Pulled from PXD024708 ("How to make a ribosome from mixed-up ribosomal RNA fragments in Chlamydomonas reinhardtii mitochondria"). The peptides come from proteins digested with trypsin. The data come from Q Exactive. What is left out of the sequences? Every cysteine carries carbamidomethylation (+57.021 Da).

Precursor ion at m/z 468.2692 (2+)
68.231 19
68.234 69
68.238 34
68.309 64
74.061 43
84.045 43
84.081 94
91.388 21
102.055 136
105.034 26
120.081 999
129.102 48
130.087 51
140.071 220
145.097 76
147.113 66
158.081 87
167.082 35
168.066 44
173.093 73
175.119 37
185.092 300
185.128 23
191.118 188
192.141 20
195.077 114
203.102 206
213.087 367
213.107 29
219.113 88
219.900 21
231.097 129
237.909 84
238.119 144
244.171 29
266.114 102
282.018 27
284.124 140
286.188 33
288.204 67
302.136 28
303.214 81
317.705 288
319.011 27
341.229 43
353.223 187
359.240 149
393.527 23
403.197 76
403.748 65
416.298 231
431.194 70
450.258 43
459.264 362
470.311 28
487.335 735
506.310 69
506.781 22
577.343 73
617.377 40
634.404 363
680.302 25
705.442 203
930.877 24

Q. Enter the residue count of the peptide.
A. 8 residues in total.

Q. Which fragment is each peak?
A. imm. T = 74.06 | imm. E-H2O = 84.05 | imm. K-NH3 = 84.08 | a1 = 102.06 | imm. F = 120.08 | y1-H2O = 129.10 | y1-NH3 = 130.09 | int. TA-CO = 145.10 | y1 = 147.11 | int. TA = 173.09 | int. AL = 185.13 | int. AF-CO = 191.12 | a2 = 203.10 | b2-H2O = 213.09 | int. AF = 219.11 | b2 = 231.10 | y4(2+) = 244.17 | b3-H2O = 284.12 | y2-NH3 = 286.19 | b3 = 302.14 | y2 = 303.21 | y5(2+) = 317.71 | int. ALR = 341.23 | y6(2+) = 353.22 | y7(2+) = 403.75 | y3 = 416.30 | b4-H2O = 431.19 | precursor-H2O(2+) = 459.26 | y4-NH3 = 470.31 | y4 = 487.34 | y5-NH3 = 617.38 | y5 = 634.40 | y6 = 705.44

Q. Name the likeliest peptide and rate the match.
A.
- ETAFALRK, probability 99%

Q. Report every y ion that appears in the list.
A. y1, y2, y3, y4, y5, y6 and y7.

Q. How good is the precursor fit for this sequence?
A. +0.2 ppm, based on a calculated m/z of 468.2691.

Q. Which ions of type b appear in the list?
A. b2 and b3.

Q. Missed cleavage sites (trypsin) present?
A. 1 (after R7).